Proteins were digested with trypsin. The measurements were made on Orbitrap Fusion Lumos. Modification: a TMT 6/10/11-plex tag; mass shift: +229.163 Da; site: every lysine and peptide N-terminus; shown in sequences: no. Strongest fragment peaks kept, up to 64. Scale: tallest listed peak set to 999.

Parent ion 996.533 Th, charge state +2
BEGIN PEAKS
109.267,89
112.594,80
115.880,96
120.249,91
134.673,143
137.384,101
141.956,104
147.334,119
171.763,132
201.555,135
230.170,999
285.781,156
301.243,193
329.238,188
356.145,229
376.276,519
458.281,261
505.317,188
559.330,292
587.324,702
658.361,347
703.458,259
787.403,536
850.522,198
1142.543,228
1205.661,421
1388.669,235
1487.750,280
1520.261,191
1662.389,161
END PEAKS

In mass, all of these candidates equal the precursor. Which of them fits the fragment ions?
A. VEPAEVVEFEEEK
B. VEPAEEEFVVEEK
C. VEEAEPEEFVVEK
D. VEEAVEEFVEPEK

Choice C, VEEAEPEEFVVEK. Matches among the b and y ions: 5 for A, 5 for B, 13 for C and 7 for D.

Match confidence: almost certain, 99%
Identified fragments:
230.170,intact tag
301.243,a_1+
329.238,b_1+
356.145,int EPE
376.276,y_1+
458.281,b_2+
505.317,y_2+
559.330,a_3+
587.324,b_3+
658.361,b_4+
703.458,y_4+
787.403,b_5+
850.522,y_5+
1142.543,b_8+
1205.661,y_8+
1388.669,b_10+
1487.750,b_11+